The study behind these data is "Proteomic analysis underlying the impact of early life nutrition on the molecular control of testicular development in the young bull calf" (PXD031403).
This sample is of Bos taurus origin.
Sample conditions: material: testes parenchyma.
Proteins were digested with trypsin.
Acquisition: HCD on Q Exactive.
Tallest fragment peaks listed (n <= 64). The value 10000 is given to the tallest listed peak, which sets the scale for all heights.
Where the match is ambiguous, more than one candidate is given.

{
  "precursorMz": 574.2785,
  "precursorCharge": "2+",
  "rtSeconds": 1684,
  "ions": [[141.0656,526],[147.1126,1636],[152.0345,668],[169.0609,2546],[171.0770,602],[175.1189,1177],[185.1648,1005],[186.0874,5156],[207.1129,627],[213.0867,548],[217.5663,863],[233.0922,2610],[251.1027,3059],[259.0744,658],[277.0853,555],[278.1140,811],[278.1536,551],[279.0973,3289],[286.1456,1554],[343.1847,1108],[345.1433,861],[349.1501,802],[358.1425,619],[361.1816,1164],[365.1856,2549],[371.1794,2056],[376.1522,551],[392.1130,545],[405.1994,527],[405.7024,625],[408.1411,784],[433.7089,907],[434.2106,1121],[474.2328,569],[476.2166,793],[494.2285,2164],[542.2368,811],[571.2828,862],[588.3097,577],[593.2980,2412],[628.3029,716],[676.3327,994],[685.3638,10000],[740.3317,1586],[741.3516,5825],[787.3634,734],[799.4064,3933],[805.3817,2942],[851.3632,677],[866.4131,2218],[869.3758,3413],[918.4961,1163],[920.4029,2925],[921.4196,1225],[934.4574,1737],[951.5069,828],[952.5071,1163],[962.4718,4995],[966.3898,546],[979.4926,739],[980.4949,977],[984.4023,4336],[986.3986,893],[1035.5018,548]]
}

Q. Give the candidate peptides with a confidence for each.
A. GQYNPNLGER, very strong

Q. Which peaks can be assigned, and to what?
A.
685.3638,y6
186.0874,b2
962.4718,y8
799.4064,y7
169.0609,b2-NH3
175.1189,y1
361.1816,y3
343.1847,y6++
571.2828,y5-NH3
542.2368,b5-H2O
349.1501,b3
588.3097,y5
Looks chimeric with: YDEM[+15.9949]VESMK (2+, m/z 574.24): y1 147.1126, y2 278.1536, b2 279.0973, y3 365.1856, b3 408.1411, y4 494.2285, y5 593.2980, y6 740.3317, y7 869.3758, y8 984.4023